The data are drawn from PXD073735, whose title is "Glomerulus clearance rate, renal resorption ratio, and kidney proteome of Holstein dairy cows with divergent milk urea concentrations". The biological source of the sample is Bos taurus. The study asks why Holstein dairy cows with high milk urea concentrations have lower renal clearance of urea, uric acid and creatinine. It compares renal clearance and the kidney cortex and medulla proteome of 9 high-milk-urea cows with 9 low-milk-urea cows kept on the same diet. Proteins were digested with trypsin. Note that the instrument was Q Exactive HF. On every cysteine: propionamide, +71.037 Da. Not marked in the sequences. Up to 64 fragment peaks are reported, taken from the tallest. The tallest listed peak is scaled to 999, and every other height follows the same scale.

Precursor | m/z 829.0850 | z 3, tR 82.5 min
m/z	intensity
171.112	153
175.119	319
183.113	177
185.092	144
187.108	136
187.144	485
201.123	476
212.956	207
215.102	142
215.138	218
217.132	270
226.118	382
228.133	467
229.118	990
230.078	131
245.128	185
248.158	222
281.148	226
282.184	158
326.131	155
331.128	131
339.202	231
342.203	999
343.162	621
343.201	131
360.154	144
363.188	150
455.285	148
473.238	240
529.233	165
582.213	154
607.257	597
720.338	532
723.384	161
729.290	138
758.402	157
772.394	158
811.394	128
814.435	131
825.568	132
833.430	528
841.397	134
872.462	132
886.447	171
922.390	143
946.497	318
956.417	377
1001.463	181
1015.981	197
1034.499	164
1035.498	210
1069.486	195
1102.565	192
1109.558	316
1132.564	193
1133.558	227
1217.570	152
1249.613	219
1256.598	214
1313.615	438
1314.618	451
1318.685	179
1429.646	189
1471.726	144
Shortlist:
1. VELLPALTDNYM(+15.99)YLLIDEDTK (prob. 99%)
PTMs: oxidation on M12
Explained intensity: 34%
Protein: Hydroxyacylglutathione hydrolase, mitochondrial (HAGH, Q3B7M2)
Position in protein: 51-71
Neutral mass: 2484.233 Da
Residues the ladder does not order: V1-E2, P5-Y11, D17-E18, T20-K21
Peak labels:
ion	m/z
y2	248.158
y3	363.188
y5	607.257
y6	720.338
y7	833.430
y8	946.497
y9	1109.558
y10	1256.598
y17++	1015.981
b2	229.118
b3	342.203
b4	455.285
a2	201.123